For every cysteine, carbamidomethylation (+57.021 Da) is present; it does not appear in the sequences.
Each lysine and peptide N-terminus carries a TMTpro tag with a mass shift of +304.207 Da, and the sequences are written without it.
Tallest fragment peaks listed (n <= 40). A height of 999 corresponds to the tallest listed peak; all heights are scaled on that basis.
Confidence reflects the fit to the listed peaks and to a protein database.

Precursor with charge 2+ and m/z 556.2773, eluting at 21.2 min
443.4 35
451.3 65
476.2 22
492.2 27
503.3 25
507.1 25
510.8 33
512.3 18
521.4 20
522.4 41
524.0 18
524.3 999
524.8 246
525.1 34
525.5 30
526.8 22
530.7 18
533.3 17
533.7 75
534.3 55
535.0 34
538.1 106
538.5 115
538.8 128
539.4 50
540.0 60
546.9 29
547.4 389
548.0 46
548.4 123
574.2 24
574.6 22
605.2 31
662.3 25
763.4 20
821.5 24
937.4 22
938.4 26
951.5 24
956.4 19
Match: GNEGQM(ox)R [0.90]
Modifications: oxidation on M6
Bonds covered: 4 of 6
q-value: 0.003
Protein's organism: Homo sapiens
Precursor neutral mass: 1110.540 Da
Order not fixed by the main ion series: G1-N2, Q5-M6
What each peak is:
b2	476.2
y4	507.1
parent-H2O²⁺	547.4
b3	605.2
b4	662.3
b6	937.4

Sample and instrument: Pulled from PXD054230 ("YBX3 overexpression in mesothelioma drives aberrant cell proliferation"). Sampled organism(s): Homo sapiens. Sample conditions: material: cultured cells; mixed conditions: mesothelioma patient-derived cell lines 7T, 8T, 13T and healthy primary control cells. The peptides come from proteins digested with trypsin. The instrument was Orbitrap Fusion Lumos, and the fragmentation method was CID. MS2 resolution: low (0.5 m/z tolerance).